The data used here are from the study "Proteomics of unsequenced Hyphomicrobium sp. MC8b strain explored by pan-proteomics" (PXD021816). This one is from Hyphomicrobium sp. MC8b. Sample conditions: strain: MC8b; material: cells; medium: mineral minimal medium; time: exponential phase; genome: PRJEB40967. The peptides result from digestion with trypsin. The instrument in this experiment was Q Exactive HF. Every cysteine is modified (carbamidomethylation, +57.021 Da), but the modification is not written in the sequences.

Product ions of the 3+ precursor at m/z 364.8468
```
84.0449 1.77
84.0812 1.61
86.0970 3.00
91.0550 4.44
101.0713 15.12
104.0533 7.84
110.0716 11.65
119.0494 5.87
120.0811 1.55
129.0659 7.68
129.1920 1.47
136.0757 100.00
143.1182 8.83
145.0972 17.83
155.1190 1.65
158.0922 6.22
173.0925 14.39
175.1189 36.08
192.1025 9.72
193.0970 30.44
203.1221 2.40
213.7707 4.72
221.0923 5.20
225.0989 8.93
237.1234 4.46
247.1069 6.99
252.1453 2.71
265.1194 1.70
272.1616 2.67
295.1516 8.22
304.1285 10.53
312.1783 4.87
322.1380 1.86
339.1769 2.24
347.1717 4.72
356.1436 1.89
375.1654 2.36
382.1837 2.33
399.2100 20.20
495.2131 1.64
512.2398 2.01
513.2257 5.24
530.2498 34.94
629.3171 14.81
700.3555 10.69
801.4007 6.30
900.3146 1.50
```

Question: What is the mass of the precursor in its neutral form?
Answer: Neutral mass = 3 × (m/z − 1.00728) = 1091.519 Da.

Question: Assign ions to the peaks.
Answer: 175.1189 y1 | 312.1783 y2 | 399.2100 y3 | 530.2498 y4 | 629.3171 y5 | 700.3555 y6 | 801.4007 y7 | 129.0659 b2 | 158.0922 y1-NH3 | 295.1516 y2-NH3 | 382.1837 y3-NH3 | 512.2398 y4-H2O | 513.2257 y4-NH3 | 375.1654 b4-H2O | 101.0713 a2 | 145.0972 int(TA-CO) | 173.0925 int(TA) | 193.0970 int(GY-CO) | 221.0923 int(GY) | 225.0989 int(SH) | 237.1234 int(YT-CO) | 247.1069 int(YT-H2O) | 265.1194 int(YT) | 272.1616 int(TAV) | 304.1285 int(GYT-H2O) | 322.1380 int(GYT) | 104.0533 M immonium | 110.0716 H immonium | 136.0757 Y immonium

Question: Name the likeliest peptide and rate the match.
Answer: AGYTAVMSHR (0.99)